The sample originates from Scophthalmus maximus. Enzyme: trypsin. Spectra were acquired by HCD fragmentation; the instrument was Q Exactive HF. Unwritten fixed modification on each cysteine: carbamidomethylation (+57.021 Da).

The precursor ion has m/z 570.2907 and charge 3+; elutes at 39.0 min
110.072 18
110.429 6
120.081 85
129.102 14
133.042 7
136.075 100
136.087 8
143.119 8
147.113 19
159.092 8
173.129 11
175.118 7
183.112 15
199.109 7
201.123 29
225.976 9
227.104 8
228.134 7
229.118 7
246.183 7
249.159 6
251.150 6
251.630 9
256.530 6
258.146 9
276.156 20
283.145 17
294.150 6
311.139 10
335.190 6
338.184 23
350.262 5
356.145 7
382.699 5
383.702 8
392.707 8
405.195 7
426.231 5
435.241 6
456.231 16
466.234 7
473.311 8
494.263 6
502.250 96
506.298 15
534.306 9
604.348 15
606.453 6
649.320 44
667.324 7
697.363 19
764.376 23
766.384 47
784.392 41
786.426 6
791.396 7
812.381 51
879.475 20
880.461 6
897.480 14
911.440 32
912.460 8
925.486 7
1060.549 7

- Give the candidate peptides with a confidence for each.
  - VTHPVYSIYFPEEK: high, 99%

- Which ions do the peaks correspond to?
  - 110.07: immonium H
- 120.08: immonium F
- 129.10: y1-H2O
- 136.08: immonium Y
- 147.11: y1
- 173.13: a2
- 183.11: b2-H2O
- 199.11: internal PE-CO
- 201.12: b2
- 227.10: internal PE
- 251.63: y4++
- 258.15: y2-H2O
- 276.16: y2
- 283.15: internal YF-CO
- 311.14: internal YF
- 338.18: b3
- 356.15: internal PEE
- 383.70: b7-H2O++
- 392.71: b7++
- 405.20: y3
- 435.24: b4
- 502.25: y4
- 534.31: b5
- 649.32: y5
- 697.36: b6
- 766.38: b7-H2O
- 784.39: b7
- 812.38: y6
- 879.48: b8-H2O
- 897.48: b8
- 1060.55: b9